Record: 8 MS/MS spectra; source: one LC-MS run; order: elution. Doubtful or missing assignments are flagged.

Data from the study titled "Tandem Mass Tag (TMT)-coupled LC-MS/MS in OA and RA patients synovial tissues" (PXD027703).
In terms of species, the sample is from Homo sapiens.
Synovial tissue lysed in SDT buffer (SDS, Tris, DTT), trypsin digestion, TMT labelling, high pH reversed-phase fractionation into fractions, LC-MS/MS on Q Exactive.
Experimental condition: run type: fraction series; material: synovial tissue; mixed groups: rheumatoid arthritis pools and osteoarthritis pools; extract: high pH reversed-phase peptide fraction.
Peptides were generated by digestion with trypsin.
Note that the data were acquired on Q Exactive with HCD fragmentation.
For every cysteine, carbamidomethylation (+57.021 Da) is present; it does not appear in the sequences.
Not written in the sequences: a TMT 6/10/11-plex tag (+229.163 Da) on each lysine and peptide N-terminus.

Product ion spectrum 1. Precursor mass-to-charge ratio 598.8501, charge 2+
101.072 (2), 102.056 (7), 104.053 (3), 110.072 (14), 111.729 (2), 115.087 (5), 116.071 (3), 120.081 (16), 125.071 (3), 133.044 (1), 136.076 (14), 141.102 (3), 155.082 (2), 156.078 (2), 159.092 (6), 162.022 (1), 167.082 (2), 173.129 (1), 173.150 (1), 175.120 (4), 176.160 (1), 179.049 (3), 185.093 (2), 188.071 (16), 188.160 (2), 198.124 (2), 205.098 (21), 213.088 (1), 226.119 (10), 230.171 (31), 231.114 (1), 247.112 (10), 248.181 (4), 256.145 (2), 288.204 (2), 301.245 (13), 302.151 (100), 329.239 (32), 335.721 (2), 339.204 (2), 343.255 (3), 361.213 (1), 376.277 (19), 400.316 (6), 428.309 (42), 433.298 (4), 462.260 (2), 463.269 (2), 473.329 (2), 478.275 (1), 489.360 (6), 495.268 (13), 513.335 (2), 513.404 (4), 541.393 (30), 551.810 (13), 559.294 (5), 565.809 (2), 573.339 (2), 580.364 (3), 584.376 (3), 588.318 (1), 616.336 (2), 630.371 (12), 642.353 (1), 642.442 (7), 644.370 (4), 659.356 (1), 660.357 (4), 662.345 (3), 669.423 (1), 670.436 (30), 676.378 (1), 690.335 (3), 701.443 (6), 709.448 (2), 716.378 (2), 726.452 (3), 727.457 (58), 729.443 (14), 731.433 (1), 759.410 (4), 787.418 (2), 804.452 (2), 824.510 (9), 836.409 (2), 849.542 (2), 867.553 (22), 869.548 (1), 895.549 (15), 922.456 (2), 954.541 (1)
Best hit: VVLEGPAPW
Est. probability: 0.99
Identified fragments:
- y_2, 302.151
- b_5, 727.457
- b_2, 428.309
- b_1, 329.239
- tag ion, 230.171
- b_3, 541.393
- b_4, 670.436
- a_7, 867.553
- y_1, 205.098
- b_7, 895.549
- a_1, 301.245
- internal-GPA, 226.119
- b_6, 824.510
- a_4, 642.442
- imm(E), 102.056
- a_2, 400.316
- imm(W), 159.092
- b_5-H2O, 709.448
- internal-GP, 155.082

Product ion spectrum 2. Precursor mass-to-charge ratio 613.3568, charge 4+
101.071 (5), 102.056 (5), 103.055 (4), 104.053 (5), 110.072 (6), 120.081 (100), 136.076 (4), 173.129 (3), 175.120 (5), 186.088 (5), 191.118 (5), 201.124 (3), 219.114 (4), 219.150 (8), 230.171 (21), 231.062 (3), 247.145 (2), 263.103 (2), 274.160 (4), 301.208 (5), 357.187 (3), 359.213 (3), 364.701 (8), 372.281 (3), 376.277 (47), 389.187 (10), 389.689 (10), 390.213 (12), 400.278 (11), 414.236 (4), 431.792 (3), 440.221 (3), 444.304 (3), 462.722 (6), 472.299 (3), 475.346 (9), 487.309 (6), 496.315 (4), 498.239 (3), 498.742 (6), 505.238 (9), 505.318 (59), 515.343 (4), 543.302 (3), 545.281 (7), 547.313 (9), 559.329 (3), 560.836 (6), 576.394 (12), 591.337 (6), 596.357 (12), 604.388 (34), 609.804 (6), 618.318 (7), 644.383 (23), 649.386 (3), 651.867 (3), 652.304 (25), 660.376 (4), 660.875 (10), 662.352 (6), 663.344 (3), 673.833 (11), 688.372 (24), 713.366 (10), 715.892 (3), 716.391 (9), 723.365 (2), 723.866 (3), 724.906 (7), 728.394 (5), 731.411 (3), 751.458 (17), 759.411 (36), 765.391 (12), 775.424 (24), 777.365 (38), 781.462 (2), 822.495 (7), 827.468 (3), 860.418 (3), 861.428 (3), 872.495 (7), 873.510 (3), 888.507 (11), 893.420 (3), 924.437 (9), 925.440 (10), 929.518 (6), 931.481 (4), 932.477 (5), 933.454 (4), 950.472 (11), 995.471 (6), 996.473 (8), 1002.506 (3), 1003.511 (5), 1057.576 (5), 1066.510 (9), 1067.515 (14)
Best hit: TLAEMLLQEAEEEKK via the M+1 peak
Est. probability: 0.85
Other possibilities: TLAEMLLQEAEEKEK via the M+1 peak (0.10)
Identified fragments (best match):
- y_1, 376.277
- b_5, 775.424
- b_4, 644.383
- tag ion, 230.171
- y_6++, 596.357
- b_6, 888.507
- y_7++, 660.875
- y_8-NH3++, 716.391
- y_8++, 724.906
- y_4-H2O++, 487.309
- y_5++, 560.836
- imm(M), 104.053
- imm(E), 102.056
- imm(Q), 101.071
- y_4++, 496.315
- b_3, 515.343
- y_3++, 431.792
- b_2, 444.304
- y_7-H2O++, 651.867

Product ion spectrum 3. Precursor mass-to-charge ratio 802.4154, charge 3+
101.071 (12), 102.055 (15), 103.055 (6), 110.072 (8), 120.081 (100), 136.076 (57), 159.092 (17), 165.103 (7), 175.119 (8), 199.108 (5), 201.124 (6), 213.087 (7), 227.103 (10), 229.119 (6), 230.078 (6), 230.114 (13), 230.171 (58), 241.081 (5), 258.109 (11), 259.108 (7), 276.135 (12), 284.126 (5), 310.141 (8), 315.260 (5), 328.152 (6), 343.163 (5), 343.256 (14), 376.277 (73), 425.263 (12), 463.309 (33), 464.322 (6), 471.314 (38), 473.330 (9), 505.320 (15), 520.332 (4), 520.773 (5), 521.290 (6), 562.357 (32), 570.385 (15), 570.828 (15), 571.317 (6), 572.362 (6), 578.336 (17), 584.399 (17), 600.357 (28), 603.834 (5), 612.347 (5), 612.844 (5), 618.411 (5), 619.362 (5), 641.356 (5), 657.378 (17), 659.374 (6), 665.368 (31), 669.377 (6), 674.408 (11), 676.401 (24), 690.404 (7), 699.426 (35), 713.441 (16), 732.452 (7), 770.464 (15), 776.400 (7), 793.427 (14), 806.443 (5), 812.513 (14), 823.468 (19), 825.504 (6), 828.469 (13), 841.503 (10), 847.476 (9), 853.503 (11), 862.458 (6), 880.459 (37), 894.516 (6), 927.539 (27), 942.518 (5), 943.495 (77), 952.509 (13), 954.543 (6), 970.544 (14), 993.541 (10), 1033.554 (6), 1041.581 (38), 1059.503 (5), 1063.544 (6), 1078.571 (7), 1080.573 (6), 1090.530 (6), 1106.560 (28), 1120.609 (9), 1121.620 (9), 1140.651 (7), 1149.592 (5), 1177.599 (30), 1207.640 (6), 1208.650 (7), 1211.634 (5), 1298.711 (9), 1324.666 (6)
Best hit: LQLEDDYAFQEFNWK via the M+1 peak
Est. probability: 0.99
Identified fragments:
- imm(F), 120.081
- b_6, 943.495
- y_1, 376.277
- tag ion, 230.171
- imm(Y), 136.076
- b_2, 471.314
- y_2, 562.357
- b_8, 1177.599
- b_7, 1106.560
- y_3, 676.401
- y_4, 823.468
- imm(W), 159.092
- b_3, 584.399
- b_4, 713.441
- imm(E), 102.055
- b_1, 343.256
- internal-QE-CO, 230.114
- y_5, 952.509
- b_5, 828.469
- imm(Q), 101.071
- internal-FQ, 276.135
- internal-QE, 258.109
- a_7, 1078.571
- y_6, 1080.573
- y_3-NH3, 659.374
- y_6-NH3, 1063.544
- b_9, 1324.666
- a_1, 315.260
- y_4-NH3, 806.443

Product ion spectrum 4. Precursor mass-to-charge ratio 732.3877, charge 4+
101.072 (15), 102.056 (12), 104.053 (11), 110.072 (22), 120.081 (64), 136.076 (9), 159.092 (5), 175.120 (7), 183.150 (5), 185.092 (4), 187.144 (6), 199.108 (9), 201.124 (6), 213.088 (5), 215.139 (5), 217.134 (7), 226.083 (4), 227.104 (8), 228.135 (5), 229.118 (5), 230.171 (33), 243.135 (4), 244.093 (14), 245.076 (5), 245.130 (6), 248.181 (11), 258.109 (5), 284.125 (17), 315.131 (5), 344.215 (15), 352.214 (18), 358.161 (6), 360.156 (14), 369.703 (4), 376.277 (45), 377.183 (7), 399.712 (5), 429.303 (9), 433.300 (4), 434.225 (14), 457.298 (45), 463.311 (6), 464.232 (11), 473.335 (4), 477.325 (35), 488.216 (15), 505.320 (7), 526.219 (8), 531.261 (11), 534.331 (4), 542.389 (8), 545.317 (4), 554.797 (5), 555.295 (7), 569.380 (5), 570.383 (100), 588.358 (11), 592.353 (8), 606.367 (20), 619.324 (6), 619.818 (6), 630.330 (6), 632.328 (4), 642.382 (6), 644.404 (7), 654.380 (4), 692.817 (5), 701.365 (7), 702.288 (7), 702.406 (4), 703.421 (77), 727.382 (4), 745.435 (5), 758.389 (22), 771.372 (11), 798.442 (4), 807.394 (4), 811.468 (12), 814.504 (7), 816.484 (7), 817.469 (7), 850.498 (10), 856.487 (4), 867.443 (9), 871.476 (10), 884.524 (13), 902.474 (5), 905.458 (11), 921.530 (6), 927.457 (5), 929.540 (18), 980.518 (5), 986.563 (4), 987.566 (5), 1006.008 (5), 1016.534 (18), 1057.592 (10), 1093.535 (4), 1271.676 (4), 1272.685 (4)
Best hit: NLIPFDQMTIEDLNEAFPETK via the M+3 peak
Est. probability: 0.90
Other possibilities: NLIPFDQMTIEDLN[Deamidated]EAFPETK via the M+2 peak (0.10)
Identified fragments (best match):
- b_3, 570.383
- y_4, 703.421
- imm(F), 120.081
- y_1, 376.277
- b_2, 457.298
- y_2, 477.325
- tag ion, 230.171
- y_3, 606.367
- b_6, 929.540
- y_4++, 352.214
- imm(Q), 101.072
- b_1, 344.215
- internal-PFDQ, 488.216
- internal-PFD, 360.156
- internal-DQ, 244.093
- imm(E), 102.056
- imm(M), 104.053
- y_3-H2O, 588.358
- b_7, 1057.592
- internal-PE-CO, 199.108
- a_2, 429.303
- a_3, 542.389
- internal-PE, 227.104
- internal-PF-CO, 217.134
- b_5, 814.504
- internal-DL-CO, 201.124
- internal-TI-CO, 187.144
- y_6, 921.530
- internal-IED, 358.161
- internal-PF, 245.130
- internal-NEA, 315.131
- internal-DL, 229.118
- internal-ED, 245.076
- internal-LN, 228.135
- internal-TI, 215.139
- b_9-H2O M+1, 1272.685
- p-NH3++++, 727.382
- internal-IE, 243.135
- b_9-H2O, 1271.676

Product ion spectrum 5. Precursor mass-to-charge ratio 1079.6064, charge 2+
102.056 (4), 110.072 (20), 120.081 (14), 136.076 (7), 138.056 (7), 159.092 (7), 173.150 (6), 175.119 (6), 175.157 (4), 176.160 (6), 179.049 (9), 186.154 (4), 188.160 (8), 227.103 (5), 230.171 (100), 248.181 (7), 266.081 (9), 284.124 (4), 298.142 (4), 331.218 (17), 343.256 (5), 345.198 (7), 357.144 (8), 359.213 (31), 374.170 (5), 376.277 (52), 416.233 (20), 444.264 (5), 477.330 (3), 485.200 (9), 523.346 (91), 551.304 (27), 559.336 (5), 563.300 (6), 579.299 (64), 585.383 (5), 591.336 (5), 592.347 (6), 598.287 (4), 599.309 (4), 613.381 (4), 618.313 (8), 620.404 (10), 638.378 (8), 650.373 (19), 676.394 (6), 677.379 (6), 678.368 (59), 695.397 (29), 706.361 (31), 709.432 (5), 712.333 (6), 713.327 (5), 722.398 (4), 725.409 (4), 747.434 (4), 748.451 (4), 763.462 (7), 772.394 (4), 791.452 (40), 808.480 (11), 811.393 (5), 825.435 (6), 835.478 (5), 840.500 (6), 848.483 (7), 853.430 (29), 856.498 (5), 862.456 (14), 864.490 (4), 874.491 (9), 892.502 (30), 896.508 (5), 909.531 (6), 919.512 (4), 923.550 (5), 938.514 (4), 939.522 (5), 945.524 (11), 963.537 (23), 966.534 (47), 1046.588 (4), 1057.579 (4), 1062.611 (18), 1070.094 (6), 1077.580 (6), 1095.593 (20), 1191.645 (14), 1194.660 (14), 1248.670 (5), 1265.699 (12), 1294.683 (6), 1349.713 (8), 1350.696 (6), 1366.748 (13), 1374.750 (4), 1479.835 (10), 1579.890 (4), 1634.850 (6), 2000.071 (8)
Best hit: EGYVLTAVEGTIGDFK via the M+1 peak
Est. probability: 0.99
Identified fragments:
- tag ion, 230.171
- y_2, 523.346
- b_3, 579.299
- b_4, 678.368
- y_1, 376.277
- b_5, 791.452
- b_1, 359.213
- b_6, 892.502
- y_4, 695.397
- a_3, 551.304
- b_7, 963.537
- b_2, 416.233
- y_8, 1095.593
- a_4, 650.373
- b_8, 1062.611
- a_1, 331.218
- b_9, 1191.645
- y_9, 1194.660
- imm(F), 120.081
- y_11, 1366.748
- y_10, 1265.699
- b_7-H2O, 945.524
- y_5, 808.480
- y_12, 1479.835
- b_6-H2O, 874.491
- b_11, 1349.713
- y_3, 638.378
- imm(Y), 136.076
- a_5, 763.462
- b_14, 1634.850
- y_6, 909.531
- y_8-H2O, 1077.580
- p-H2O++, 1070.094
- y_4-H2O, 677.379
- b_10, 1248.670
- imm(E), 102.056

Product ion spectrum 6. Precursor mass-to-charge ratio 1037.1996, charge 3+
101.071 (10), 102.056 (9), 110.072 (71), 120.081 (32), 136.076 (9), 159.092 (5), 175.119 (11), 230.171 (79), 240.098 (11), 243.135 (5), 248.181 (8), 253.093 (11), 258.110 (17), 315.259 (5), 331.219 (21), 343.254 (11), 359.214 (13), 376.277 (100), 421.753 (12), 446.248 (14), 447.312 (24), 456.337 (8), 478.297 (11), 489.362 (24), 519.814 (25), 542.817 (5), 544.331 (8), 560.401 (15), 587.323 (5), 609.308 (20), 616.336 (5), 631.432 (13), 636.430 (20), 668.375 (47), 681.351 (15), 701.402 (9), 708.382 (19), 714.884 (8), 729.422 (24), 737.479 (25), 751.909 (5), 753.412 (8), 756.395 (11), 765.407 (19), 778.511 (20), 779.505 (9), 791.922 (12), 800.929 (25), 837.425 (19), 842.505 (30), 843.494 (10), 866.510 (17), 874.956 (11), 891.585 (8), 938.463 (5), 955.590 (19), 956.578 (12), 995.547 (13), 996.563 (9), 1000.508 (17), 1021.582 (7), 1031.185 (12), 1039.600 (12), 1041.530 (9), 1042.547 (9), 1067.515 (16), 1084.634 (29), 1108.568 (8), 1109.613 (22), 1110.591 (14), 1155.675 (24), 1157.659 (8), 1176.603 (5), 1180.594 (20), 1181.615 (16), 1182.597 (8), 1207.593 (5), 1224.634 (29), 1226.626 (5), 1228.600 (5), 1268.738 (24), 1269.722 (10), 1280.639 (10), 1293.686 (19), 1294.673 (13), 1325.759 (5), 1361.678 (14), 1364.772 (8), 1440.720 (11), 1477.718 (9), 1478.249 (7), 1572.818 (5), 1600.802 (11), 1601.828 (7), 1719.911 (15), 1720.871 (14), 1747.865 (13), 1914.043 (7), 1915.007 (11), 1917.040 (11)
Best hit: LVRPEVDVMCTAFHDNEETFLK via the M+1 peak
Est. probability: 0.80
Other possibilities: other (0.20)
Identified fragments:
- y_1, 376.277
- tag ion, 230.171
- imm(H), 110.072
- imm(F), 120.081
- y_8, 1224.634
- b_7++, 519.814
- y_4, 737.479
- b_12++, 800.929
- b_9, 1268.738
- y_2, 489.362
- y_7, 1109.613
- y_3, 636.430
- b_11++, 765.407
- b_15++, 1000.508
- y_9++, 681.351
- y_9, 1361.678
- b_12-H2O++, 791.922
- p-NH3+++, 1031.185
- b_11-H2O++, 756.395
- b_1, 343.254
- imm(E), 102.056
- b_10++, 714.884
- b_7-NH3, 1021.582
- a_1, 315.259

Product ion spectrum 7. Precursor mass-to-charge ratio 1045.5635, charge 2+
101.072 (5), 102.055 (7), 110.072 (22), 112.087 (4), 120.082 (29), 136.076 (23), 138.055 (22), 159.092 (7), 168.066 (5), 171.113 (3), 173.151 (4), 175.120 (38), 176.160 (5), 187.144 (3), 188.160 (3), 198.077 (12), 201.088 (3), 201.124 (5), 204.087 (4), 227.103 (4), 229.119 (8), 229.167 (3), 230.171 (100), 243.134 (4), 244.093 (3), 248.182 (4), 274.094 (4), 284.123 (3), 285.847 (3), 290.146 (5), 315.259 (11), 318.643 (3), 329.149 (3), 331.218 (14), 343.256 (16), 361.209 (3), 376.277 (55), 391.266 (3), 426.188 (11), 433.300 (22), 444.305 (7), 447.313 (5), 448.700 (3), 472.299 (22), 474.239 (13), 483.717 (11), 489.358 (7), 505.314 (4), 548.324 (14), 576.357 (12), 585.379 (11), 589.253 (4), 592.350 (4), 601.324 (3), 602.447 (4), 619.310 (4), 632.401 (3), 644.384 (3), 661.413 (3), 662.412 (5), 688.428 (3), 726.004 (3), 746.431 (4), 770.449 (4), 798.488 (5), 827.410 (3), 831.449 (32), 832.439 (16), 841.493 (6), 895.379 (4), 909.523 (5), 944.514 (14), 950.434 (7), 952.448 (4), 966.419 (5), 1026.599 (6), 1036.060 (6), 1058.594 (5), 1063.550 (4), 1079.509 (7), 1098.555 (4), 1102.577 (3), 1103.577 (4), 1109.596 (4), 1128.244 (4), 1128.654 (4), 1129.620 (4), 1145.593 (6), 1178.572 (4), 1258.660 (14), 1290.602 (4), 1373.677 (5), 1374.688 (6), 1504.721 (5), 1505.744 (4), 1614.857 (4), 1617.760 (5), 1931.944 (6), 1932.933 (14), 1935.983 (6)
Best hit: LELMDIIAENVLSEDR via the M+1 peak
Est. probability: 0.99
Identified fragments:
- tag ion, 230.171
- y_1, 175.120
- b_5, 831.449
- b_2, 472.299
- b_1, 343.256
- b_6, 944.514
- y_11, 1258.660
- a_1, 315.259
- b_3, 585.379
- imm(E), 102.055
- a_2, 444.305
- y_10, 1145.593
- y_12 M+1, 1374.688
- p-H2O++, 1036.060
- y_12, 1373.677
- y_13, 1504.721
- y_2, 290.146
- imm(R-NH3), 112.087
- b_8, 1128.654
- y_5, 619.310

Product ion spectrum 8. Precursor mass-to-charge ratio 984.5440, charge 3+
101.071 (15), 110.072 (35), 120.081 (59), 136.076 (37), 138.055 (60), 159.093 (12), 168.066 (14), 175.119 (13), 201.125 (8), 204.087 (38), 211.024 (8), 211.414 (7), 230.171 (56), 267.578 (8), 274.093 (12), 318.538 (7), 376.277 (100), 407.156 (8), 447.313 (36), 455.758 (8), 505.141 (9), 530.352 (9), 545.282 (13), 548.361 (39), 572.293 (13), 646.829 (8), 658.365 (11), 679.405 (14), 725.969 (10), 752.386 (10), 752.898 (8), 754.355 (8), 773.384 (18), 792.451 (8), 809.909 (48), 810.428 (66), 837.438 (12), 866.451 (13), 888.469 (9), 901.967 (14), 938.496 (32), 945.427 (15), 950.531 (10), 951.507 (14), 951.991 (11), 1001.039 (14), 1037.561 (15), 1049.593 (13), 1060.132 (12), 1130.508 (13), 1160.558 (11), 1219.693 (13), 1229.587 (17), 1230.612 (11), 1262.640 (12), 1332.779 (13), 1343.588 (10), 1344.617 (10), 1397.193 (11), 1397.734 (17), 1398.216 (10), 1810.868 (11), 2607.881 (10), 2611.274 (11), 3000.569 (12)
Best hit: EDEDDKTVLDLAVVLFETATLR via the M+1 peak
Est. probability: 0.90
Identified fragments:
- imm(F), 120.081
- tag ion, 230.171
- b_10++, 809.909
- b_12++, 901.967
- b_14++, 1001.039
- b_13++, 951.507
- y_1, 175.119
- b_11++, 866.451
- y_11, 1219.693
- y_9, 1049.593
- y_12, 1332.779
- y_7, 837.438
- b_9++, 752.386
- y_8, 950.531